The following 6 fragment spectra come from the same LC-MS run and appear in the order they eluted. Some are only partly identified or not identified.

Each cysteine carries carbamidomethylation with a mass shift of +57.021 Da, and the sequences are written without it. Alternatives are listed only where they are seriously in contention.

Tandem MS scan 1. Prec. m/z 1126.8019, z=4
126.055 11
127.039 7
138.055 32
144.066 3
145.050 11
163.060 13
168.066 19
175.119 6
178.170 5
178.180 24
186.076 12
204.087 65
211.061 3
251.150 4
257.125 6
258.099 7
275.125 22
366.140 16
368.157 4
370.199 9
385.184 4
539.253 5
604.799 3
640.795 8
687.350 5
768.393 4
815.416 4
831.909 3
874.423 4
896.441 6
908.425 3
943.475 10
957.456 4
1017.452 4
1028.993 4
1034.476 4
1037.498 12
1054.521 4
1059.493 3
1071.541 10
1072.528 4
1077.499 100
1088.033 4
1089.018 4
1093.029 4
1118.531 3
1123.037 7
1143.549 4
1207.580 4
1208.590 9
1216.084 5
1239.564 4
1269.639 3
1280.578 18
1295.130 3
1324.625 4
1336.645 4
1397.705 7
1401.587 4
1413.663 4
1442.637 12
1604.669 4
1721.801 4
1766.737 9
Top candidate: HHLLQQQQQQQHQQQQQQQPQQQQQQHQQQQQQQR
Posterior probability: 90%
Elemental formula: C182H287N73O63
Error: +6.4 ppm
Bond coverage: 14 of 34
Measured neutral mass: 4503.178 Da
Peak annotations: b2 at 275.125; y16++ at 1037.498; y7 at 943.475; y8 at 1071.541; y9 at 1208.590; b3-H2O at 370.199; b11 at 1397.705; y1 at 175.119; b19++ at 1216.084; y5 at 687.350; y17-NH3++ at 1093.029; y16-NH3++ at 1028.993; y10 at 1336.645; y6 at 815.416; b18-NH3++ at 1143.549; b19-NH3++ at 1207.580; internal QQQ at 385.184; b17++ at 1088.033; b4++ at 251.150; b13++ at 831.909; y9++ at 604.799; b10 at 1269.639

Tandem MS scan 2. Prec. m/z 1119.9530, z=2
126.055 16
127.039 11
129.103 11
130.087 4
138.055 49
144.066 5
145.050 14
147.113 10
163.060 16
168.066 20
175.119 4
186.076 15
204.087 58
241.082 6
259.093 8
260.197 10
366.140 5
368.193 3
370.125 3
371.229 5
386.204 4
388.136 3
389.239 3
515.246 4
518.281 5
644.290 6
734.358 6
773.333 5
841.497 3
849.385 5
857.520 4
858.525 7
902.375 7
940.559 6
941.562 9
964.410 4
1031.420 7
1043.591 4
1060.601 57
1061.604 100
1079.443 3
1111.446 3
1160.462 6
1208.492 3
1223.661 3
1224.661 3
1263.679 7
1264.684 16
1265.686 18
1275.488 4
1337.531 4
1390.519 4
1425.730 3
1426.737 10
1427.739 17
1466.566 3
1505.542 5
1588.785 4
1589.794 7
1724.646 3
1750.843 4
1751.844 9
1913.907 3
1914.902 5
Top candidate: KGAEEEEEEEDDDSEEEIK
Posterior probability: 99%
Elemental formula: C88H135N21O47
Error: +4.3 ppm
Bond coverage: 14 of 18
Measured neutral mass: 2237.891 Da
Peak annotations: y1-H2O at 129.103; y2 at 260.197; y1 at 147.113; b8 at 902.375; b9 at 1031.420; y6 at 734.358; b10 at 1160.462; b6 at 644.290; b7 at 773.333; y3-H2O at 371.229; y4 at 518.281; y7 at 849.385; b13 at 1505.542; y1-NH3 at 130.087; b5 at 515.246; b4 at 386.204; b12 at 1390.519; b11 at 1275.488; y8 at 964.410; y11 at 1337.531; y10 at 1208.492; y3 at 389.239; y9 at 1079.443; y12 at 1466.566; b4-H2O at 368.193; y14 at 1724.646; p-NH3++ at 1111.446

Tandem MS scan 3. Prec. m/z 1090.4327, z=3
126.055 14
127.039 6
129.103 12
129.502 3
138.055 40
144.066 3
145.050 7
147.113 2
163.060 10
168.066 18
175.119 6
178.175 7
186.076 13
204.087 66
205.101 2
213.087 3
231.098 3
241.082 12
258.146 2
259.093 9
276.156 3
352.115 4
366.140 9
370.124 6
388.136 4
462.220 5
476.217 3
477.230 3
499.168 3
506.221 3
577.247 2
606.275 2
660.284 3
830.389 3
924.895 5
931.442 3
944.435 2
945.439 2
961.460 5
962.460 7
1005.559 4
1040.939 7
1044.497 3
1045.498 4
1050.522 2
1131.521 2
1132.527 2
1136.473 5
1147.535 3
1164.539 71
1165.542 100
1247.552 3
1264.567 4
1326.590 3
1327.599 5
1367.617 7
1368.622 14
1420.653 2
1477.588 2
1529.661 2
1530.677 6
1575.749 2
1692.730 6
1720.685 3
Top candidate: EEEEEGQEEEEEEDEGVKSDQAEEGGSEK
Posterior probability: 90%
Elemental formula: C127H193N33O68
Error: +3.2 ppm
Bond coverage: 9 of 28
Measured neutral mass: 3268.276 Da
Peak annotations: y1-H2O at 129.103; b2-H2O at 241.082; b2 at 259.093; b3-H2O at 370.124; y11 at 1136.473; y12 at 1264.567; b3 at 388.136; y5 at 477.230; y2 at 276.156; a2 at 231.098; b4-H2O at 499.168; y6 at 606.275; y1 at 147.113; y2-H2O at 258.146; y14 at 1420.653

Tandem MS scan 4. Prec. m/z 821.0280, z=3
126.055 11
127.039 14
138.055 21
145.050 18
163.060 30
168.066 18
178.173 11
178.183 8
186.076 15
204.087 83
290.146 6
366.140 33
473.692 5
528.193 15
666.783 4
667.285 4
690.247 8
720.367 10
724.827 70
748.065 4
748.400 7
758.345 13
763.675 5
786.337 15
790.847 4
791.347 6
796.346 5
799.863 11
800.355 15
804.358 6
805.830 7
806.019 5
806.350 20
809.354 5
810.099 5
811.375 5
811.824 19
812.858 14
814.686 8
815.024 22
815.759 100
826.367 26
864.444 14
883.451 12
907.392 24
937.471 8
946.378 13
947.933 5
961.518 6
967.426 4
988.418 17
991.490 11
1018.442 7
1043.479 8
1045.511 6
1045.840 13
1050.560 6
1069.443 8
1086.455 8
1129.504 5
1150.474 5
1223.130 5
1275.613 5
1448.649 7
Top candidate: GDDQLELKDDEKEPEEGEDDR
Posterior probability: 60%
Measured neutral mass: 2460.062 Da
Peak annotations: p-H2O+++ at 815.024; b13++ at 758.345; y8 at 946.378; b19++ at 1086.455; y2 at 290.146; y19+++ at 763.675; y8++ at 473.692; b10 at 1129.504; y11++ isotope at 667.285; y11++ at 666.783

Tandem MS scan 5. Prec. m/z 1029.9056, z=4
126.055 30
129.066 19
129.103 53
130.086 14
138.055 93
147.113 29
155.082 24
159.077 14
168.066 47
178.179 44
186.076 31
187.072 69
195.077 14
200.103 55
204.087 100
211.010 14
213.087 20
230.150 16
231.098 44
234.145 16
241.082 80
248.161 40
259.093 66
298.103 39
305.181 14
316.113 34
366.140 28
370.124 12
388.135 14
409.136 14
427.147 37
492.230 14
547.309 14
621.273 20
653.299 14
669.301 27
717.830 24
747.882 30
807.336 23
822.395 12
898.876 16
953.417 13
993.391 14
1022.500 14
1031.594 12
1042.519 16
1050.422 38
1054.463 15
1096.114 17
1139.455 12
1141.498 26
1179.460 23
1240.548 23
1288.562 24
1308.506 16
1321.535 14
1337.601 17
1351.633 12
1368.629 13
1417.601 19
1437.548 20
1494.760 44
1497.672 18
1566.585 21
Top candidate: EEGEEEEGAEEEEAAKDESEDTKEEEEGGEGEEEDTK
Posterior probability: 90%
Elemental formula: C160H242N40O87
Error: +4.6 ppm
Bond coverage: 13 of 36
Measured neutral mass: 4115.593 Da
Peak annotations: b2-H2O at 241.082; b2 at 259.093; y1-H2O at 129.103; a2 at 231.098; y2 at 248.161; b3-H2O at 298.103; y10 at 1050.422; b4-H2O at 427.147; b3 at 316.113; y1 at 147.113; y7 at 807.336; y11 at 1179.460; y14 at 1566.585; y5 at 621.273; y13 at 1437.548; y2-H2O at 230.150; y12 at 1308.506; y9 at 993.391; y1-NH3 at 130.086; internal EEE at 388.135; y4 at 492.230; internal EEE-H2O at 370.124

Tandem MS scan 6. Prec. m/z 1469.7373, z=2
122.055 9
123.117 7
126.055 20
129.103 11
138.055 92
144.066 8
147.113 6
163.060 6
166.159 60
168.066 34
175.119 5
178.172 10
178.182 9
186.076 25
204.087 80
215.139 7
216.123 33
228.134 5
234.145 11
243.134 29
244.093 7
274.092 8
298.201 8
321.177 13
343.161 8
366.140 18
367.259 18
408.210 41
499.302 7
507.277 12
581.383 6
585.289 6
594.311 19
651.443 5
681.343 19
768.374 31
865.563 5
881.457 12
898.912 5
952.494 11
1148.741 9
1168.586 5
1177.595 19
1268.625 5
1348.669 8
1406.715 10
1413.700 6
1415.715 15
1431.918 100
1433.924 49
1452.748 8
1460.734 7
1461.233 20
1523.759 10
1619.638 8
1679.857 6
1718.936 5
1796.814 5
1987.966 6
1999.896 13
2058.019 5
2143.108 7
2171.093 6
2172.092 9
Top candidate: IEVQDSSGGTTALRPSASTQALSSSVSSSK
Posterior probability: 99%
Elemental formula: C119H204N36O50
Error: +2.5 ppm
Bond coverage: 15 of 29
Measured neutral mass: 2937.460 Da
Peak annotations: y4 at 408.210; y8 at 768.374; b2 at 243.134; p-NH3++ at 1461.233; y7 at 681.343; y25++ at 1177.595; y6 at 594.311; b14 at 1415.715; y3 at 321.177; y9 at 881.457; y5 at 507.277; y1-H2O at 129.103; y2 at 234.145; y10 at 952.494; y16 at 1523.759; b22 isotope at 2172.092; y28++ at 1348.669; internal VQD at 343.161; a22 at 2143.108; a2 at 215.139; p-H2O++ at 1460.734; y1 at 147.113; y17 at 1679.857; b5 at 585.289; b22 at 2171.093; y25-H2O++ at 1168.586; b21 at 2058.019; y13 at 1268.625

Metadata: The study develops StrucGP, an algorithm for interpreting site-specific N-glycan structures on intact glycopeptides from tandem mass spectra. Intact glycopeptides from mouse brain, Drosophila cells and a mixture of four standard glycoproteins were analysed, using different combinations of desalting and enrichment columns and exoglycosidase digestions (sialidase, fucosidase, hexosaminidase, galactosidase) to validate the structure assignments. Sample conditions: organism: Mus musculus; material: brain; treatment: hexosaminidase. Proteolysis was carried out with trypsin. These are HCD spectra acquired on Orbitrap Fusion Lumos.